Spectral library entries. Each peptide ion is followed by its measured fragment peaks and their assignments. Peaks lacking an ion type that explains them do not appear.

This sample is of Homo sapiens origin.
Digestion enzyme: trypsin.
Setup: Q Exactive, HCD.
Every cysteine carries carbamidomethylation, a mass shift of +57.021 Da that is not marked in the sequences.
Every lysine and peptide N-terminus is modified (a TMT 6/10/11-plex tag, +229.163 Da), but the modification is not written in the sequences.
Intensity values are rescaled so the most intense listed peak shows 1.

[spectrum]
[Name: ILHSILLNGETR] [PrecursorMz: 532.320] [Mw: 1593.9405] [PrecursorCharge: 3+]
       M/Z  abundance assignment
================================
   456.338       1.00         b2
   230.170       0.95  whole tag
   340.718       0.66       b4^2
   297.202       0.63       b3^2
   331.713       0.62   b4-H2O^2
   343.254       0.46         b1
   802.442       0.40         y7
   689.358       0.36         y6
   276.166       0.32         y2
   576.274       0.29         y5
   175.119       0.27         y1
   680.431       0.17         b4
   315.259       0.17         a1
   593.397       0.16         b3
   559.246       0.13     y5-NH3
   388.256       0.12   b5-H2O^2
   662.421       0.11     b4-H2O
   259.140       0.11     y2-NH3
  1002.554       0.10         y9
   428.344       0.09         a2
   915.519       0.09         y8
   462.230       0.08         y4
   158.092       0.08     y1-NH3
   397.260       0.07       b5^2
   785.415       0.03     y7-NH3
   453.803       0.03       b6^2
   565.404       0.03         a3
Certainty: firm

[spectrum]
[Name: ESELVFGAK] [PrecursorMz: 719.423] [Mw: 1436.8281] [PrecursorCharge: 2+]
       M/Z  abundance assignment
================================
   230.170       1.00  whole tag
   575.288       0.66         b3
   688.372       0.61         b4
   651.404       0.60         y4
   787.440       0.57         b5
   376.276       0.50         y1
   504.335       0.37         y3
   359.213       0.31         b1
   750.471       0.26         y5
   447.313       0.23         y2
   547.293       0.22         a3
   331.218       0.17         a1
  1079.629       0.16         y8
   710.413       0.15 precursor-H2O^2
   934.510       0.15         b6
   446.245       0.14         b2
   991.529       0.13         b7
   660.378       0.13         a4
   863.557       0.12         y6
  1062.567       0.10         b8
   759.446       0.07         a5
   120.081       0.06 immonium F
   992.599       0.06         y7
   418.251       0.06         a2
   906.518       0.05         a6
Certainty: firm

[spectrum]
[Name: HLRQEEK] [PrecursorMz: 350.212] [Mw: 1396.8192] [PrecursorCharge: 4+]
       M/Z  abundance assignment
================================
   376.276       1.00         y1
   230.170       0.97  whole tag
   318.711       0.51       b3^2
   367.229       0.49         b1
   184.118       0.31       b1^2
   487.308       0.26     y2-H2O
   447.261       0.26       b5^2
   382.739       0.24       b4^2
   505.317       0.17         y2
   516.308       0.17       y6^2
   339.234       0.15         a1
   450.759       0.14   y5-H2O^2
   310.197       0.13   b3-NH3^2
   480.313       0.12         b2
   459.762       0.12       y5^2
   507.301       0.11   y6-H2O^2
   212.809       0.10       b3^3
   255.495       0.10       b4^3
   374.226       0.10   b4-NH3^2
   253.165       0.10       y2^2
   298.510       0.05       b5^3
   616.349       0.05     y3-H2O
   438.749       0.05   b5-NH3^2
   619.388       0.04     b3-NH3
   244.157       0.04   y2-H2O^2
   270.193       0.03    int(LR)
   511.784       0.03       b6^2
Certainty: firm

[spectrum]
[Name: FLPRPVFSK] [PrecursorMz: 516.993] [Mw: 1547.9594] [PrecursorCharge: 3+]
       M/Z  abundance assignment
================================
   230.170       1.00  whole tag
   490.323       0.92         b2
   377.238       0.58         b1
   610.375       0.58         y3
   806.497       0.51         y5
   463.307       0.45         y2
   726.450       0.39     b4-NH3
   376.275       0.35         y1
   372.242       0.29       b4^2
   120.081       0.21 immonium F
   349.243       0.15         a1
   530.326       0.13       y7^2
   709.446       0.12         y4
   462.327       0.12         a2
   586.869       0.11       y8^2
   473.289       0.07   y6-NH3^2
   403.752       0.04       y5^2
  1042.626       0.04     y7-NH3
   412.254       0.03   b5-NH3^2
   945.572       0.03     y6-NH3
   922.578       0.03     b6-NH3
   587.352       0.02       b8^2
   521.821       0.02   y7-NH3^2
   344.195       0.02   int(PVF)
   592.367       0.02     y3-H2O
   578.360       0.02   y8-NH3^2
Certainty: firm

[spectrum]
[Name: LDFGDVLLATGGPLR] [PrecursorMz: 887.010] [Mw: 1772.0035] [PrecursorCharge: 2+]
       M/Z  abundance assignment
================================
   458.281       1.00         b2
   230.170       0.97  whole tag
   777.398       0.86         b5
  1315.740       0.74        y13
   996.620       0.65        y10
   989.547       0.44         b7
   175.119       0.33         y1
   343.254       0.27         b1
   315.259       0.26         a1
   425.250       0.24     y4-NH3
   876.466       0.24         b6
  1430.763       0.20        y14
   897.553       0.17         y9
  1102.638       0.10         b8
   671.383       0.10         y7
   784.467       0.09         y8
   368.230       0.09     y3-NH3
   605.348       0.09         b3
   442.278       0.07         y4
   600.346       0.06         y6
   268.165       0.06   int(GPL)
   499.299       0.05         y5
   158.092       0.05     y1-NH3
   157.108       0.04     y1-H2O
Certainty: firm

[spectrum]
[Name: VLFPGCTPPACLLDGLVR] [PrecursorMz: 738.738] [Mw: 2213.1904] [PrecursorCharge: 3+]
       M/Z  abundance assignment
================================
   589.392       1.00         b3
   444.293       0.60         y4
   442.323       0.60         b2
  1113.609       0.37        y10
   329.239       0.31         b1
   230.170       0.26  whole tag
   605.835       0.25      y11^2
   743.466       0.24         b5
  1210.663       0.24        y11
   175.119       0.18         y1
   945.519       0.17         y8
  1016.557       0.16         y9
   672.405       0.14         y6
   561.397       0.13         a3
   903.497       0.13         b6
   301.244       0.12         a1
   785.489       0.11         y7
   329.128       0.10   int(PAC)
   120.081       0.10 immonium F
   559.320       0.09         y5
   875.504       0.09         a6
   557.308       0.09      y10^2
   133.043       0.08 immonium C(cam)
  1004.545       0.07         b7
   155.082       0.06    int(PG)
   141.102       0.06 int(PA-CO)
   169.097       0.05    int(PA)
   976.551       0.05         a7
   266.150       0.05   int(PPA)
   414.328       0.04         a2
   442.213       0.04  int(PACL)
   257.161       0.04     y2-NH3
   986.537       0.04     b7-H2O
   426.181       0.04  int(PPAC)
   217.134       0.04 int(FP-CO)
   195.113       0.03    int(PP)
  1193.641       0.03    y11-NH3
   245.128       0.03    int(FP)
   158.092       0.03     y1-NH3
   246.127       0.03 int(CL-CO)
   171.113       0.03    int(GL)
   315.112       0.03   int(PGC)
   274.187       0.03         y2
   652.352       0.03 int(PPACLL)
   286.140       0.03   int(LDG)
   670.322       0.02 int(PACLLD)
  1192.653       0.02    y11-H2O
   539.264       0.02 int(PPACL)
   274.122       0.02    int(CL)
   555.298       0.02 int(PACLL)
Certainty: firm